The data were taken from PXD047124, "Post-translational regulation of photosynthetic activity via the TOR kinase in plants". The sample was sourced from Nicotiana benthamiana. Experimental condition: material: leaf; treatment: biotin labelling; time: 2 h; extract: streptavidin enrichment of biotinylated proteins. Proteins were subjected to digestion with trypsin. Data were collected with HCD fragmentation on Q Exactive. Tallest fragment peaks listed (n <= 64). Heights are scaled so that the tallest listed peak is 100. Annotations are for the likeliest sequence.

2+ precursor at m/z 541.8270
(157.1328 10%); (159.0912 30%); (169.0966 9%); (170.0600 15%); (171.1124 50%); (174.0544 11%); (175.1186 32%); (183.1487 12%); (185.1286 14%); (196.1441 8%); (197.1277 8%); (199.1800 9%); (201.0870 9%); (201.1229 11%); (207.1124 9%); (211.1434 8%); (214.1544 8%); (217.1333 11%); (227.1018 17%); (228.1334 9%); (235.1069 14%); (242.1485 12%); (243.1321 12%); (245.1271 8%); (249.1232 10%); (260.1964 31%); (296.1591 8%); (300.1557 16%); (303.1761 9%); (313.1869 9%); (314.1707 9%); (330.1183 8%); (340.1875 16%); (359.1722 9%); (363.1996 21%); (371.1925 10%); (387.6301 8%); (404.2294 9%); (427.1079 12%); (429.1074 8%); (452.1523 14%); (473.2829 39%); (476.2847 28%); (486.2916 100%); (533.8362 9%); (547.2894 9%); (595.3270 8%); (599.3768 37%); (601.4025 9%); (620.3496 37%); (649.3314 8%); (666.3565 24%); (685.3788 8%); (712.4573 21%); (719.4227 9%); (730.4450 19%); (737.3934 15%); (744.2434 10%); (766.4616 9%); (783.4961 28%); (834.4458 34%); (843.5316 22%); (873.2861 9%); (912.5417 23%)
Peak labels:
y4+: 486.29
b2+: 171.11
y5+: 599.38
y2+: 260.20
y7+: 783.50
y8+: 912.54
y6+: 712.46
internal-LPE: 340.19
b3+: 300.16
b4+: 371.19
internal-LEA: 314.17
internal-LEA-H2O: 296.16
Assignment: GLEALLPELK (confidence 0.99)
PTMs: none
Formula: C50H87N11O15
Share of listed intensity explained: 33%
Cleavages seen: 6 of 9
Residues the ladder does not order: G1-L2, P7-E8, L9-K10